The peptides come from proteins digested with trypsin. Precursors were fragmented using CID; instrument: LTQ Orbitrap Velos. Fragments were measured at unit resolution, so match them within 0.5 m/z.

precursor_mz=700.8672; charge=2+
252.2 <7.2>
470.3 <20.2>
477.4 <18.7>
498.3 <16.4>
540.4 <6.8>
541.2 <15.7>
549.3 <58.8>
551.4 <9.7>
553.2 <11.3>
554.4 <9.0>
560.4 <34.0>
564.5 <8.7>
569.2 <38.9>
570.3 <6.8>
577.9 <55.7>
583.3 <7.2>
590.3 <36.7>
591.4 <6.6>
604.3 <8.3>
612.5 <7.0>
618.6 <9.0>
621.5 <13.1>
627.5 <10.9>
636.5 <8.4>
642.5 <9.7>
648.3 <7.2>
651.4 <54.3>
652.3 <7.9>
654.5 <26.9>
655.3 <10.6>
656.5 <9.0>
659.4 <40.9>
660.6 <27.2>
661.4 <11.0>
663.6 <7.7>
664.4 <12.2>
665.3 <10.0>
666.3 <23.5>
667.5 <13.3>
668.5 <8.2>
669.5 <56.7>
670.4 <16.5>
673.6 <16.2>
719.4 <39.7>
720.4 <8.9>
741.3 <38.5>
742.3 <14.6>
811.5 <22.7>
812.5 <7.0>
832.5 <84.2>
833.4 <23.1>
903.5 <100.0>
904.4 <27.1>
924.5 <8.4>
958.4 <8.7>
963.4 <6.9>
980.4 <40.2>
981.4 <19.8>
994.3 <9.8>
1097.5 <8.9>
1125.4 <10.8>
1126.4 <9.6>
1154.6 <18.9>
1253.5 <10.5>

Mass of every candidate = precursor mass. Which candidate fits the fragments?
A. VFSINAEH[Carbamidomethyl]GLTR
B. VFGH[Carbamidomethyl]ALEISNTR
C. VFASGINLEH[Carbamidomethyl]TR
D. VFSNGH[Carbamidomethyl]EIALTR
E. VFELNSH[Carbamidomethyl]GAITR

Best fit: B

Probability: 90%
What each peak is:
m/z 470.3: a4
m/z 477.4: y4
m/z 498.3: b4
m/z 540.4: y9-18^2
m/z 541.2: a5
m/z 549.3: y9^2
m/z 551.4: b5-18
m/z 569.2: b5
m/z 570.3: b5 M+1
m/z 577.9: y10^2
m/z 590.3: y5
m/z 591.4: y5 M+1
m/z 651.4: y11^2
m/z 664.4: b6-18
m/z 719.4: y6
m/z 720.4: y6 M+1
m/z 811.5: b7
m/z 812.5: b7 M+1
m/z 832.5: y7
m/z 833.4: y7 M+1
m/z 903.5: y8
m/z 904.4: y8 M+1
m/z 924.5: b8
m/z 1097.5: y9
m/z 1154.6: y10